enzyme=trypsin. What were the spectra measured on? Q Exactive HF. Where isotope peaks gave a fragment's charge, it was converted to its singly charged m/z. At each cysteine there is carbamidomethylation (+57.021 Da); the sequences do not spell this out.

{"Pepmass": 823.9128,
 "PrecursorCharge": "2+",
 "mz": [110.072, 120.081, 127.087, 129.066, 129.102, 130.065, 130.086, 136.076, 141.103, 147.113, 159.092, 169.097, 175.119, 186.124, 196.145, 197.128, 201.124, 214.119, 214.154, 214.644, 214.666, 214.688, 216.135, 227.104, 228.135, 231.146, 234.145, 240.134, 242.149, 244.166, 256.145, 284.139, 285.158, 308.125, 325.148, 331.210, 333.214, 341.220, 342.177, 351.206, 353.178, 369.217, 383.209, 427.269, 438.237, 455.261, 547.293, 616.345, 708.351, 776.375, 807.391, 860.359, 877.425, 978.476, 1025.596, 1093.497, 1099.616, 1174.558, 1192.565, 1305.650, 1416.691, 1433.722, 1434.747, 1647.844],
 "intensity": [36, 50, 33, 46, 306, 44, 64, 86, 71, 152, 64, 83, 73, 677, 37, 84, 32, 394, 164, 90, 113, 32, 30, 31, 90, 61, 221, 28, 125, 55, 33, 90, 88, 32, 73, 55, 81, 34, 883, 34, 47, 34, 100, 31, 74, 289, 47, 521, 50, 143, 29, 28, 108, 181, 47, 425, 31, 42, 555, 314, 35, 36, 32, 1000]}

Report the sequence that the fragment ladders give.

The precursor, m/z 823.9128 with charge state 2+, has neutral mass 1645.811 Da.

y ions read from the C-terminal end; the starting point is water plus a proton (19.018):
y1 147.113: +128.095 = K
y2 234.145: +87.032 = S
y3 333.214: +99.069 = V
y5 616.345: +283.131 = a gap that may be P + W (this step gives no order)
y6 776.375: +160.030 = C(+57.02)
y7 877.425: +101.050 = T
y8 978.476: +101.051 = T
y9 1093.497: +115.021 = D
y10 1192.565: +99.068 = V
y11 1305.650: +113.085 = L/I
y12 1433.722: +128.072 = Q
Intact peptide (MH+) less the final y ion: 213.10 = a gap that may be N + V (this step gives no order)

Reading the b ions from the N-terminus, with a proton (1.007) as the start:
b2 214.119: +213.112 = a gap that may be G + R, or N + V (this step gives no order)
b3 342.177: +128.058 = Q
b4 455.261: +113.084 = L/I

From these steps alone: <213.112>QLVDTTC<283.131>VSK. Read L as L or I.

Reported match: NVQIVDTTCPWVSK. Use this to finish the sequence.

Gap 213.112 -> NV (213.111)
Gap 283.131 -> PW (283.132)
Total: 1645.813 Da calculated, 1645.811 Da from the precursor.

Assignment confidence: 0.99
Peak labels:
* 129.102 = y1-H2O
* 130.086 = y1-NH3
* 147.113 = y1
* 159.092 = imm W
* 186.124 = a2
* 214.119 = b2
* 214.154 = internal-QI-CO
* 216.135 = y2-H2O
* 228.135 = internal-VQ
* 234.145 = y2
* 242.149 = internal-QI
* 256.145 = internal-PW-CO
* 284.139 = internal-PW
* 325.148 = b3-NH3
* 333.214 = y3
* 341.220 = internal-VQI
* 342.177 = b3
* 383.209 = internal-PWV
* 427.269 = a4
* 438.237 = b4-NH3
* 455.261 = b4
* 616.345 = y5
* 708.351 = y12-H2O++
* 776.375 = y6
* 877.425 = y7
* 978.476 = y8
* 1093.497 = y9
* 1174.558 = y10-H2O
* 1192.565 = y10
* 1305.650 = y11
* 1416.691 = y12-NH3
* 1433.722 = y12